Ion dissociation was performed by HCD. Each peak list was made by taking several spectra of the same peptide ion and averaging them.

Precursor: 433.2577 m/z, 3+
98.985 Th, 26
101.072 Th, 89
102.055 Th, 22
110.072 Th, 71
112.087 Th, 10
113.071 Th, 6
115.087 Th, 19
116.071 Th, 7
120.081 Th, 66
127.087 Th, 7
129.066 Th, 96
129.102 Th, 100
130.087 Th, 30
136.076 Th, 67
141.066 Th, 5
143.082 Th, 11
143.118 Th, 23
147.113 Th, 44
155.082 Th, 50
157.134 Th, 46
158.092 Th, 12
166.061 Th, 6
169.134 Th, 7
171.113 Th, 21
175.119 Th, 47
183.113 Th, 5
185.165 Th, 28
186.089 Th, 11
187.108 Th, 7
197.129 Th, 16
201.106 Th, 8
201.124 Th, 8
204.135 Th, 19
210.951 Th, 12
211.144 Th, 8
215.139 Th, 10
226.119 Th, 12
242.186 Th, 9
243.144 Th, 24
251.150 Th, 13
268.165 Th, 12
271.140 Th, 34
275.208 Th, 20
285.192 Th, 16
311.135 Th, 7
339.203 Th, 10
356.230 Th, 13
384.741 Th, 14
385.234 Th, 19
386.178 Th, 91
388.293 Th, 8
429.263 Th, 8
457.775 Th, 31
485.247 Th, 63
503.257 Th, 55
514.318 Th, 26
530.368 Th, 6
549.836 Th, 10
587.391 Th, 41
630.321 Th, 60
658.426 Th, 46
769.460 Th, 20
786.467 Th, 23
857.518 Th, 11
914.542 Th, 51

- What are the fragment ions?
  [(147.113, "y1"), (275.208, "y2"), (388.293, "y3"), (530.368, "y5"), (587.391, "y6"), (658.426, "y7"), (857.518, "y9"), (429.263, "y9^2"), (914.542, "y10"), (457.775, "y10^2"), (514.318, "y11^2"), (549.836, "y12^2"), (129.066, "b2"), (271.140, "b4"), (129.102, "y1-H2O"), (130.087, "y1-NH3"), (769.460, "y8-NH3"), (385.234, "y8-NH3^2"), (101.072, "a2"), (243.144, "a4")]

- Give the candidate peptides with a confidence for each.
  {"AGAAIGAQAGAALKK": "confident"}

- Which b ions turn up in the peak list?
  b2 and b4.

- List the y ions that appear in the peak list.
  y1, y2, y3, y5, y6, y7, y9, y10, y11 and y12.

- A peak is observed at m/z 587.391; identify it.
  The peak at m/z 587.391 comes from y6, that is, the last 6 residues (GAALKK), charge 1+.

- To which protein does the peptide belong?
  Succinate semialdehyde dehydrogenase [NAD(P)+] Sad (sad, P76149), residues 216 to 230.